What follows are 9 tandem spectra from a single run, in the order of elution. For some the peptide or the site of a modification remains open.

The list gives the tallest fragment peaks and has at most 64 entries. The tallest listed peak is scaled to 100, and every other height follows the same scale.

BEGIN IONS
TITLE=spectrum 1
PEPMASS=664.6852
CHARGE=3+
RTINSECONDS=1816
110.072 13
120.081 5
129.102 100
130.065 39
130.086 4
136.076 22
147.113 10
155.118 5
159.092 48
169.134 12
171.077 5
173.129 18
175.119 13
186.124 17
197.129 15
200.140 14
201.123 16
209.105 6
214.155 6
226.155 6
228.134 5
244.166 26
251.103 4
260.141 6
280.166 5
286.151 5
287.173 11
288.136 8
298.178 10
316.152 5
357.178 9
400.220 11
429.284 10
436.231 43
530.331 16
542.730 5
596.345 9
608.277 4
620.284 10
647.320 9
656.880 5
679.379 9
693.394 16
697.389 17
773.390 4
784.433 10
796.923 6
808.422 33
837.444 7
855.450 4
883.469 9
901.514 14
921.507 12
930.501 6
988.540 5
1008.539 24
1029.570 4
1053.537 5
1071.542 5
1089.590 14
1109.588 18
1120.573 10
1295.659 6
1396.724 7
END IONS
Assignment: AKAEPVTWTSLDYTGKPK (0.99)
Modifications: none; Precursor neutral mass: 1991.034 Da
Interpreted peaks: 147.113 (y1 +K) | 244.166 (y2 +P) | 429.284 (y4 +GK) | 530.331 (y5 +T) | 693.394 (y6 +Y) | 808.422 (y7 +D) | 921.507 (y8 +L) | 1008.539 (y9 +S) | 1109.588 (y10 +T) | 1295.659 (y11 +W) | 1396.724 (y12 +T) | 796.923 (y14(2+) +PV) | 200.140 (b2 +AK) | 400.220 (b4 +AE) | 596.345 (b6 +PV) | 697.389 (b7 +T) | 883.469 (b8 +W) | 1071.542 (b10 +TS) | 129.102 (y1-H2O) | 130.086 (y1-NH3) | 226.155 (y2-H2O) | 679.379 (b7-H2O) | 1053.537 (b10-H2O) | 773.390 (b14-H2O(2+)) | 169.134 (internal-PV-CO) | 173.129 (internal-VT-CO) | 186.124 (internal-GK) | 197.129 (internal-PV) | 201.123 (internal-VT) | 260.141 (internal-TW-CO) | 280.166 (internal-PVT-H2O) | 287.173 (internal-TGK) | 288.136 (internal-TW) | 298.178 (internal-PVT) | 316.152 (internal-SLD) | 136.076 (imm Y) | 159.092 (imm W)

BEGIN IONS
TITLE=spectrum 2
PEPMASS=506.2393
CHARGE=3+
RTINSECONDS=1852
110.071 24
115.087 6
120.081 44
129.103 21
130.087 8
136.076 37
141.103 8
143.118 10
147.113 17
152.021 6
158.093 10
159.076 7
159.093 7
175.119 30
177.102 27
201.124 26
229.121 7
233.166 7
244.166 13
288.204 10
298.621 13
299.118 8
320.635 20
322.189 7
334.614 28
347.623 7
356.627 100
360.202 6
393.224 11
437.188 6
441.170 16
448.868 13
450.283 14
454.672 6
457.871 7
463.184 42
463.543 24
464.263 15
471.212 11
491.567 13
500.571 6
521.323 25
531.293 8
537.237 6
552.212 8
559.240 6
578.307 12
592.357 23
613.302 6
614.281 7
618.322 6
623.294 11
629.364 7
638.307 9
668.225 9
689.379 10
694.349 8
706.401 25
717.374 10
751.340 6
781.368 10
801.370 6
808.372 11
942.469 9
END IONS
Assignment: TGITADDVNAAFRK with a calcium ion in place of two protons (+37.947 Da) (unlocalised) (0.90)
Precursor neutral mass: 1515.696 Da
Interpreted peaks: 147.113 (y1 +K) | 450.283 (y3 +FR) | 521.323 (y4 +A) | 592.357 (y5 +A) | 706.401 (y6 +N) | 537.237 (y9(2+) +DD(+37.95)V) | 159.076 (b2 +TG) | 129.103 (y1-H2O) | 130.087 (y1-NH3) | 689.379 (y6-NH3) | 471.212 (y8-NH3(2+)) | 614.281 (y11-H2O(2+)) | 244.166 (a3) | 500.571 (precursor-NH3(3+)) | 120.081 (imm F)

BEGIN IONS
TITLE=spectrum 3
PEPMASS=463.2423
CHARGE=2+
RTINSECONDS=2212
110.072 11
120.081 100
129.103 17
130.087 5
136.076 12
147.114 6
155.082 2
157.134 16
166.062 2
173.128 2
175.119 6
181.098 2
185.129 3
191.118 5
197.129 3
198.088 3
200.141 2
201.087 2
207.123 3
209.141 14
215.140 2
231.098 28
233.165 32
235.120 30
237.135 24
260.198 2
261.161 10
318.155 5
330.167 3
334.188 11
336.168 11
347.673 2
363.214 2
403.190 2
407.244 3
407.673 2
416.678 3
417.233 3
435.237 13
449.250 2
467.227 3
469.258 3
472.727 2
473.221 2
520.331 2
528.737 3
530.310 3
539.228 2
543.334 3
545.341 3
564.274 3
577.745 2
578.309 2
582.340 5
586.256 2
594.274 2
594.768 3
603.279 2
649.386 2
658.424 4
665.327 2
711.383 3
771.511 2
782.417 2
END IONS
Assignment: FLTPHVPD (0.70)
Precursor neutral mass: 924.470 Da
Interpreted peaks: 231.098 (y2 +PD) | 330.167 (y3 +V) | 467.227 (y4 +H) | 564.274 (y5 +P) | 665.327 (y6 +T) | 261.161 (b2 +FL) | 578.309 (b5-H2O) | 233.165 (a2) | 197.129 (internal-VP) | 207.123 (internal-PH-CO) | 209.141 (internal-HV-CO) | 215.140 (internal-LT) | 235.120 (internal-PH) | 237.135 (internal-HV) | 318.155 (internal-TPH-H2O) | 334.188 (internal-PHV) | 336.168 (internal-TPH) | 435.237 (internal-TPHV) | 449.250 (internal-LTPH) | 110.072 (imm H) | 120.081 (imm F)

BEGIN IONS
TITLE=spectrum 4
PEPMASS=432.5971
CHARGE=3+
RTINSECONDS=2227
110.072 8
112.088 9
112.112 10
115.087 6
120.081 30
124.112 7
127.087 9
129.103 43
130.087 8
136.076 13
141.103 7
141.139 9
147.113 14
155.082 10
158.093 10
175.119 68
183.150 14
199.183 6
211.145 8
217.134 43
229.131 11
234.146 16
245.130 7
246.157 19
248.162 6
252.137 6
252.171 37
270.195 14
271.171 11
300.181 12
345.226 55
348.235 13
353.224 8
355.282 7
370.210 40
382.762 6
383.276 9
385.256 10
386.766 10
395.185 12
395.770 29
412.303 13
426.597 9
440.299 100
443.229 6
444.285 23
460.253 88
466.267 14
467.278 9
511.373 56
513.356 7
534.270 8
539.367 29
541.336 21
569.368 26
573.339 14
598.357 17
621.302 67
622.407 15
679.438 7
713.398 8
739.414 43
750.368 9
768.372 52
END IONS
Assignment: RLLGVT(-18.01)TLDVAR (0.60); RLLGVTT(-18.01)LDVAR (0.30)
Positional isomers that this scan does not fully resolve.
Precursor neutral mass: 1294.769 Da
Interpreted peaks under the best match: 175.119 (y1 +R) | 246.157 (y2 +A) | 345.226 (y3 +V) | 460.253 (y4 +D) | 573.339 (y5 +L) | 270.195 (b2 +RL) | 383.276 (b3 +L) | 440.299 (b4 +G) | 539.367 (b5 +V) | 622.407 (b6 +T(-18.01)) | 158.093 (y1-NH3) | 229.131 (y2-NH3) | 443.229 (y4-NH3) | 739.414 (y7-H2O) | 370.210 (y7-H2O(2+)) | 127.087 (b2-NH3(2+)) | 353.224 (b7-H2O(2+)) | 467.278 (b9-H2O(2+)) | 355.282 (a3) | 412.303 (a4) | 511.373 (a5) | 426.597 (precursor-H2O(3+)) | 112.088 (imm R-NH3)

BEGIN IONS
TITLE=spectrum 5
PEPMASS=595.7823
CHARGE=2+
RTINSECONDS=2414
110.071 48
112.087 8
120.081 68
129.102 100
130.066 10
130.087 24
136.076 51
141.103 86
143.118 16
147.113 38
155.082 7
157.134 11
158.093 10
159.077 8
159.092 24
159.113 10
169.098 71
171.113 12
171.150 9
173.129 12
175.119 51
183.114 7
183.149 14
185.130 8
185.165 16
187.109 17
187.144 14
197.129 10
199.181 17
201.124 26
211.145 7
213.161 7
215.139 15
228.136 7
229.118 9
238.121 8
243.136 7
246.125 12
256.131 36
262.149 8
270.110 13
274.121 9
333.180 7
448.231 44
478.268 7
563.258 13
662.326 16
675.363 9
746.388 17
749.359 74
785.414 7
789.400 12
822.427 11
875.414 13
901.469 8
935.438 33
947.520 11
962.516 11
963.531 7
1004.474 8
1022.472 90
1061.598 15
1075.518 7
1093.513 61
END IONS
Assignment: PASWSVDSWR (0.99)
Modifications: none; Precursor neutral mass: 1189.550 Da
Interpreted peaks: 175.119 (y1 +R) | 448.231 (y3 +SW) | 563.258 (y4 +D) | 662.326 (y5 +V) | 749.359 (y6 +S) | 935.438 (y7 +W) | 1022.472 (y8 +S) | 1093.513 (y9 +A) | 169.098 (b2 +PA) | 256.131 (b3 +S) | 158.093 (y1-NH3) | 238.121 (b3-H2O) | 141.103 (a2) | 228.136 (a3) | 159.077 (internal-AS) | 159.113 (internal-SV-CO) | 187.109 (internal-SV) | 246.125 (internal-SW-CO) | 274.121 (internal-SW) | 112.087 (imm R-NH3) | 159.092 (imm W)

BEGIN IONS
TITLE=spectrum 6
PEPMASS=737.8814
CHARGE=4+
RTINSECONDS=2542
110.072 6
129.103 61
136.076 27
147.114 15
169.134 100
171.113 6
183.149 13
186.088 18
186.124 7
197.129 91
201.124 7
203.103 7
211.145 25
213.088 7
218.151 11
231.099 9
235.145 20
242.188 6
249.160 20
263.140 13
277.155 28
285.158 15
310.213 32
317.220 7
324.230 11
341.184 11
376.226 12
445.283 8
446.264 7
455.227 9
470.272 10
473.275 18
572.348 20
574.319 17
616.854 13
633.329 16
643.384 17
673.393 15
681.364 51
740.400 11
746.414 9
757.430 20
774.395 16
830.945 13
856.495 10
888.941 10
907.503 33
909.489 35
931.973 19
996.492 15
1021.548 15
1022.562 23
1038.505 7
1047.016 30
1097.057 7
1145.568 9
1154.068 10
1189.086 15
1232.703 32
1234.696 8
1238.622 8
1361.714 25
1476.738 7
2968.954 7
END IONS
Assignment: PVIYVANVTESDLADPDKNPHVQEVAK (0.99)
Modifications: none; Precursor neutral mass: 2947.496 Da
Interpreted peaks: 147.114 (y1 +K) | 218.151 (y2 +A) | 317.220 (y3 +V) | 446.264 (y4 +E) | 574.319 (y5 +Q) | 673.393 (y6 +V) | 907.503 (y8 +PH) | 1021.548 (y9 +N) | 341.184 (y9(3+)) | 1361.714 (y12 +PDK) | 681.364 (y12(2+)) | 1476.738 (y13 +D) | 774.395 (y14(2+) +A) | 830.945 (y15(2+) +L) | 931.973 (y17(2+) +SD) | 996.492 (y18(2+) +E) | 1047.016 (y19(2+) +T) | 1189.086 (y22(2+) +ANV) | 1238.622 (y23(2+) +V) | 197.129 (b2 +PV) | 310.213 (b3 +I) | 473.275 (b4 +Y) | 572.348 (b5 +V) | 643.384 (b6 +A) | 757.430 (b7 +N) | 856.495 (b8 +V) | 129.103 (y1-H2O) | 201.124 (y2-NH3) | 1038.505 (y19-NH3(2+)) | 740.400 (b7-NH3) | 169.134 (a2) | 445.283 (a4) | 171.113 (internal-VA) | 186.088 (internal-AN) | 203.103 (internal-TE-CO) | 213.088 (internal-DP) | 231.099 (internal-TE) | 235.145 (internal-YV-CO) | 249.160 (internal-IY-CO) | 263.140 (internal-YV) | 277.155 (internal-IY) | 285.158 (internal-VAN) | 376.226 (internal-VIY) | 455.227 (internal-PDKN) | 110.072 (imm H) | 136.076 (imm Y)

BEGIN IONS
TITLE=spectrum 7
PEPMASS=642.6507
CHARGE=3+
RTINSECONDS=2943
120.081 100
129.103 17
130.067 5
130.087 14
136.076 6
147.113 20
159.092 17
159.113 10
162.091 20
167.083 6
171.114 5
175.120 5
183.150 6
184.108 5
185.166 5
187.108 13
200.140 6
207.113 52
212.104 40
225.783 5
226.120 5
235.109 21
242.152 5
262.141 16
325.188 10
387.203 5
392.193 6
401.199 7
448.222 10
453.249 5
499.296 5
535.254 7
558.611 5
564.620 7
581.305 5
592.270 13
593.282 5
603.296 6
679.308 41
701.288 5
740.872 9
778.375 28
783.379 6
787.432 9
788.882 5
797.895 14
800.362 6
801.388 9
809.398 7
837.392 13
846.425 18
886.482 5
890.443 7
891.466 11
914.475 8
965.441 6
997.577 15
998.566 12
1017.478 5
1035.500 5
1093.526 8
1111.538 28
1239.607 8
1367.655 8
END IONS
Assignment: no confident match
Precursor neutral mass: 1924.930 Da

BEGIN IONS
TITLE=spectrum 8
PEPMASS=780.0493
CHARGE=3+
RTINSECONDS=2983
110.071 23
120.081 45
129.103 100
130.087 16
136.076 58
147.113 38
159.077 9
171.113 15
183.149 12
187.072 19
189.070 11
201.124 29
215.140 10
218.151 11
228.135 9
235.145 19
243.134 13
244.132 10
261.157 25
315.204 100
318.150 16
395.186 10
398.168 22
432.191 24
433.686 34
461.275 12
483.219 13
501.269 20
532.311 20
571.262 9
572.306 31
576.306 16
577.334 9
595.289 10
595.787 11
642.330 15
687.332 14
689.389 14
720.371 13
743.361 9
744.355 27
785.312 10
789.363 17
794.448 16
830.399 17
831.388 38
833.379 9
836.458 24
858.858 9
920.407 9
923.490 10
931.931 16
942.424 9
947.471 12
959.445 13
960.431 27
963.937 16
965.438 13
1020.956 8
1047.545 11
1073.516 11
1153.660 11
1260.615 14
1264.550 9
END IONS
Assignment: PTGDGTHEAVLSSYEYVSQGLK (0.90)
Modifications: none; Precursor neutral mass: 2337.126 Da
Interpreted peaks: 147.113 (y1 +K) | 532.311 (y5) | 794.448 (y7 +YV) | 923.490 (y8 +E) | 1260.615 (y11 +SSY) | 398.168 (b8(2+)) | 433.686 (b9(2+) +A) | 965.438 (b10 +V) | 483.219 (b10(2+)) | 129.103 (y1-H2O) | 130.087 (y1-NH3) | 947.471 (y17-NH3(2+)) | 171.113 (a2) | 228.135 (a3) | 110.071 (imm H) | 136.076 (imm Y)

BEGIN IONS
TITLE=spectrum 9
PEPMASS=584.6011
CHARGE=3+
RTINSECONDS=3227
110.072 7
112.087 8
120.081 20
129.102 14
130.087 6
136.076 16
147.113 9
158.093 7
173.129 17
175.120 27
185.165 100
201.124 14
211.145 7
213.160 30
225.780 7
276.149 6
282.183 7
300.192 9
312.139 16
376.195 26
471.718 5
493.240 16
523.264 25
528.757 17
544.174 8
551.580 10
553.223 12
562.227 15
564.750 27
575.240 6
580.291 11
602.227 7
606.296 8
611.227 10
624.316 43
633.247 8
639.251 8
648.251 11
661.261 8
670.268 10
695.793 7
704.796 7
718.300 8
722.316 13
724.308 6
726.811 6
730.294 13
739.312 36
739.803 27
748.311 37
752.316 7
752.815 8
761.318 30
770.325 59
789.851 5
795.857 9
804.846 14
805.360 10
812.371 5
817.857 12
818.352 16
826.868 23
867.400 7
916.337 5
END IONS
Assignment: VLSLGDVYGADTFGGSR + a calcium ion in place of two protons (+37.947 Da) (site open) (0.90)
Precursor neutral mass: 1750.781 Da
Interpreted peaks: 175.120 (y1 +R) | 376.195 (y4 +GGS) | 523.264 (y5 +F) | 624.316 (y6 +T) | 867.400 (y9 +GAD) | 670.268 (y13(2+)) | 726.811 (y14(2+) +L) | 770.325 (y15(2+) +S) | 826.868 (y16(2+) +L) | 551.580 (y16(3+)) | 213.160 (b2 +VL) | 300.192 (b3 +S) | 158.093 (y1-NH3) | 606.296 (y6-H2O) | 722.316 (y7-NH3) | 633.247 (y12-NH3(2+)) | 661.261 (y13-H2O(2+)) | 718.300 (y14-NH3(2+)) | 761.318 (y15-H2O(2+)) | 817.857 (y16-H2O(2+)) | 818.352 (y16-NH3(2+)) | 282.183 (b3-H2O) | 185.165 (a2) | 173.129 (internal-LS-CO) | 201.124 (internal-LS) | 112.087 (imm R-NH3) | 120.081 (imm F) | 136.076 (imm Y)

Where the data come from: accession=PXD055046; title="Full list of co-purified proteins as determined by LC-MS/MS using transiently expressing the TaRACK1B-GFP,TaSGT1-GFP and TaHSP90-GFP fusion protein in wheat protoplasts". In terms of species, the sample is from Triticum aestivum. GFP-tagged wheat proteins TaRACK1B, TaSGT1 and TaHSP90 were transiently expressed in wheat protoplasts and immunoprecipitated to identify their co-purifying interacting proteins by LC-MS/MS. Each run holds the pull-down of one bait protein. Recorded for this sample: material: protoplasts; genotype: transient expression of TaSGT1-GFP; treatment: bait TaSGT1-GFP; time: 16 h after transfection; extract: immunoprecipitation eluate. Proteolysis was carried out with trypsin. Precursors were fragmented using HCD.